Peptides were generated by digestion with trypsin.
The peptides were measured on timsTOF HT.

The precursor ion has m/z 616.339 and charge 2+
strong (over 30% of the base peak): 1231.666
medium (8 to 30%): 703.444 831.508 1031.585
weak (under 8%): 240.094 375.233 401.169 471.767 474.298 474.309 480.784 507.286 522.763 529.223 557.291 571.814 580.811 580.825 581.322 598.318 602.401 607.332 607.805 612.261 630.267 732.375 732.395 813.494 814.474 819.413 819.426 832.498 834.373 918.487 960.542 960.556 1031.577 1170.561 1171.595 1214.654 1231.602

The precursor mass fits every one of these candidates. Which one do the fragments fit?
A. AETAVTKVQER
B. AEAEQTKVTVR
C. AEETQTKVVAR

B fits best. Looking at matched b and y ions, we get 2 for A, 12 for B and 2 for C.

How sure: almost certain, 99%
Fragment annotation:
y3 375.23
y4 474.30
y5 602.40
y6 703.44
y7 831.51
y8 960.54
y8(2+) 480.78
y9 1031.59
y10(2+) 580.81
b4 401.17
b5 529.22
b6 630.27
y7-H2O 813.49
y7-NH3 814.47
y8-H2O(2+) 471.77
y9-H2O(2+) 507.29
y10-H2O(2+) 571.81
b6-H2O 612.26
precursor-H2O(2+) 607.33
precursor 1231.67